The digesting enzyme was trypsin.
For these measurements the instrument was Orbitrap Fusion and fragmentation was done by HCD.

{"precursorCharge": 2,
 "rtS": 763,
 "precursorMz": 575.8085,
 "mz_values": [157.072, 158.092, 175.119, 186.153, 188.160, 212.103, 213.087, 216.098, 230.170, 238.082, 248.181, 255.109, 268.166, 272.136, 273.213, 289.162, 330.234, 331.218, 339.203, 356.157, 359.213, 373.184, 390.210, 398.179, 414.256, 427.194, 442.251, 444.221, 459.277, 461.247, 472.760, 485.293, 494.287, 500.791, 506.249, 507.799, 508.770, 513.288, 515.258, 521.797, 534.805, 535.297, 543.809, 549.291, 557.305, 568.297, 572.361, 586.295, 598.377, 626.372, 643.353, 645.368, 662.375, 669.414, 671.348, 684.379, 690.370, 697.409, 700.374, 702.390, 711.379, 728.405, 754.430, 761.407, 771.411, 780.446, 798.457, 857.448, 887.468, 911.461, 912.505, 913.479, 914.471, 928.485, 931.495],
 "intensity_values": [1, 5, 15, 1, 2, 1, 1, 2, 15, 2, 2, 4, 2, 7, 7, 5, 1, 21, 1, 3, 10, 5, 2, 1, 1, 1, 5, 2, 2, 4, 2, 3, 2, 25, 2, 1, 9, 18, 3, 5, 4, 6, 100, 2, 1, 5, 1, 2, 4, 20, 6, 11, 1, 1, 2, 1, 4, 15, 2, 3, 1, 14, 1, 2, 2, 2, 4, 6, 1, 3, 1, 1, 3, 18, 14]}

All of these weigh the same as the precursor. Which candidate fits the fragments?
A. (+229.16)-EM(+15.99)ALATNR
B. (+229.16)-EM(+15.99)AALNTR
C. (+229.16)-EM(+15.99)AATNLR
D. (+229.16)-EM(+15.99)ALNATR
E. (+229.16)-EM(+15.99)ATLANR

Choose A, (+229.16)-EM(+15.99)ALATNR. Matches (b and y ions) = 9 for A, 6 for B, 4 for C, 6 for D and 5 for E.

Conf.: 99%
Peak labels:
158.092 y1-NH3
175.119 y1
230.170 whole tag
272.136 y2-NH3
289.162 y2
331.218 a1
359.213 b1
373.184 y3-NH3
390.210 y3
442.251 b2-CH4SO
444.221 y4-NH3
461.247 y4
506.249 b2
513.288 b3-CH4SO
543.809 precursor-CH4SO++
549.291 a3
557.305 y5-NH3
626.372 b4-CH4SO
645.368 y6
662.375 a4
690.370 b4
697.409 b5-CH4SO
728.405 y7-CH4SO
761.407 b5
798.457 b6-CH4SO
912.505 b7-CH4SO